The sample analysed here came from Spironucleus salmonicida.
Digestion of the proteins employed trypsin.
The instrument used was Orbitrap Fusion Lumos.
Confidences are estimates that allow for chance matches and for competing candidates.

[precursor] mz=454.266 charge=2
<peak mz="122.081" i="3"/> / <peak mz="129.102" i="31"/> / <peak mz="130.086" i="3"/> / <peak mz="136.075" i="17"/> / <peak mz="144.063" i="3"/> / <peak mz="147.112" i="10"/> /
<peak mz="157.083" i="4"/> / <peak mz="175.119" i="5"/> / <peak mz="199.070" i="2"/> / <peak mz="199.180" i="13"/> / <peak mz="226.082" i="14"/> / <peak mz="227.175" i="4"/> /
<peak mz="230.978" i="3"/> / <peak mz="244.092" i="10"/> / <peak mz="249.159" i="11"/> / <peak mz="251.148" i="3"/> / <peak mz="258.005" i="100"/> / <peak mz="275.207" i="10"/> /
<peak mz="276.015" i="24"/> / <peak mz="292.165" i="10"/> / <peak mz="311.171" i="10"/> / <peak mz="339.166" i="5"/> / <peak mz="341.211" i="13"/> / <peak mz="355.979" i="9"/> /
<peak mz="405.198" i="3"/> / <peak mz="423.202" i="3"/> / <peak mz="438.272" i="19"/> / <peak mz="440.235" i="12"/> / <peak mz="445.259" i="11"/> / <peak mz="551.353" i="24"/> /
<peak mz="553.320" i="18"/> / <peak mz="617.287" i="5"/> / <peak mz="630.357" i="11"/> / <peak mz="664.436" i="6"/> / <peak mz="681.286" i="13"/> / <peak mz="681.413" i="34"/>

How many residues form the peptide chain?
A total of 7 residues.

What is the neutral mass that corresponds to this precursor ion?
Computed: 906.517 Da. Method: (m/z − 1.00728) × 2.

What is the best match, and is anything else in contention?
ENIIYKK (confidence 0.95)

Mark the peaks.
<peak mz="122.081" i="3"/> [none] / <peak mz="129.102" i="31"/> [y1-H2O] / <peak mz="130.086" i="3"/> [y1-NH3] / <peak mz="136.075" i="17"/> [imm Y] / <peak mz="144.063" i="3"/> [none] / <peak mz="147.112" i="10"/> [y1] /
<peak mz="157.083" i="4"/> [none] / <peak mz="175.119" i="5"/> [none] / <peak mz="199.070" i="2"/> [none] / <peak mz="199.180" i="13"/> [none] / <peak mz="226.082" i="14"/> [b2-H2O] / <peak mz="227.175" i="4"/> [none] /
<peak mz="230.978" i="3"/> [none] / <peak mz="244.092" i="10"/> [b2] / <peak mz="249.159" i="11"/> [none] / <peak mz="251.148" i="3"/> [none] / <peak mz="258.005" i="100"/> [none] / <peak mz="275.207" i="10"/> [y2] /
<peak mz="276.015" i="24"/> [none] / <peak mz="292.165" i="10"/> [none] / <peak mz="311.171" i="10"/> [none] / <peak mz="339.166" i="5"/> [b3-H2O] / <peak mz="341.211" i="13"/> [none] / <peak mz="355.979" i="9"/> [none] /
<peak mz="405.198" i="3"/> [none] / <peak mz="423.202" i="3"/> [none] / <peak mz="438.272" i="19"/> [y3] / <peak mz="440.235" i="12"/> [none] / <peak mz="445.259" i="11"/> [precursor-H2O++] / <peak mz="551.353" i="24"/> [y4] /
<peak mz="553.320" i="18"/> [none] / <peak mz="617.287" i="5"/> [none] / <peak mz="630.357" i="11"/> [none] / <peak mz="664.436" i="6"/> [y5] / <peak mz="681.286" i="13"/> [none] / <peak mz="681.413" i="34"/> [none]

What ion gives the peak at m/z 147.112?
You are looking at y1 at m/z 147.112, which corresponds to the last residue (K), charge 1+.

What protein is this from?
Adaptin (SS50377_13753, V6LR53), residues 175 to 181; the same sequence is also encoded elsewhere (other genes: 1).

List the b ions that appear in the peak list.
b2.

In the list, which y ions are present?
y1, y2, y3, y4 and y5.